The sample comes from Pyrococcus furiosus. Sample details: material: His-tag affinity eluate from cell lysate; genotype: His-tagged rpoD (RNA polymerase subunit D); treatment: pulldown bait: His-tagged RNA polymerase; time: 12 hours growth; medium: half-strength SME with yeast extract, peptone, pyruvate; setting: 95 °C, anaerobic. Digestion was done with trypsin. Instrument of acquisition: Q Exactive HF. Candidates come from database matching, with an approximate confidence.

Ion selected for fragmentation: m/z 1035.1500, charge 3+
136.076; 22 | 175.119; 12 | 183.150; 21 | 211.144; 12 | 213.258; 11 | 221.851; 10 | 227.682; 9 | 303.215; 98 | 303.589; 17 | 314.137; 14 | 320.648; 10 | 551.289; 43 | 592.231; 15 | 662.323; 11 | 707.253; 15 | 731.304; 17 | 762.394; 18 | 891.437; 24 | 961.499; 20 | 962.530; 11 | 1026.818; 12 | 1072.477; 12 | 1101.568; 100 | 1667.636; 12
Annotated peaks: y1 +R 175.119 | y2 +K 303.215 | y7 762.394 | y8 +E 891.437 | y10 +PI 1101.568 | y10 2+ 551.289 | b6 662.323 | b9 +VTV 961.499 | int(PI-CO) 183.150 | int(PI) 211.144 | int(PDT) 314.137 | int(PDTYDD) 707.253 | imm(Y) 136.076
Peptide candidates:
  KM(ox)SAVEVTVPDTYDDDGYPIEGGVMDKR, 90%
Precursor mass error: +3.9 ppm
Intensity explained: 75%
Cleavages seen: 7 of 27
Neutral mass: 3102.428 Da
Order taken from the database: K1-E6, V7-V9, P10-Y18, P19-I20, G22-D26